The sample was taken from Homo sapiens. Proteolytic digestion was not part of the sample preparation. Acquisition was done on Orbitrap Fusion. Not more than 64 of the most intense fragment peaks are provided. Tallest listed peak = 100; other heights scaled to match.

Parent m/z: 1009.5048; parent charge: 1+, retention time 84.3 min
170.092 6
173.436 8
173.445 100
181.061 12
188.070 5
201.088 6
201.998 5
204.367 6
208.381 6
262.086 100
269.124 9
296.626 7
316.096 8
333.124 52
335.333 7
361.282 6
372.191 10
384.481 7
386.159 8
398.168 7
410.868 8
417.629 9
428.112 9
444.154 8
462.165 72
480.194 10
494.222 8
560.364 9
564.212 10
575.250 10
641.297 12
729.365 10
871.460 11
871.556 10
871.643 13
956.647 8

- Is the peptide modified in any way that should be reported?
  Yes. The peptide carries the following: oxidation on M2.

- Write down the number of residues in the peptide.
  Peptide length = 9 residues.

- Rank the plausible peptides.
  NM[Oxidation]AELFAVV (secure)

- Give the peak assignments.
  262.086: b2, 333.124: b3, 462.165: b4, 575.250: b5, 269.124: b3-CH4SO, 398.168: b4-CH4SO, 444.154: b4-H2O, 201.088: internal AE

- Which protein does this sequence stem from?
  Vacuolar protein sorting-associated protein 28 homolog (VPS28, Q9UK41), residues 38 to 46.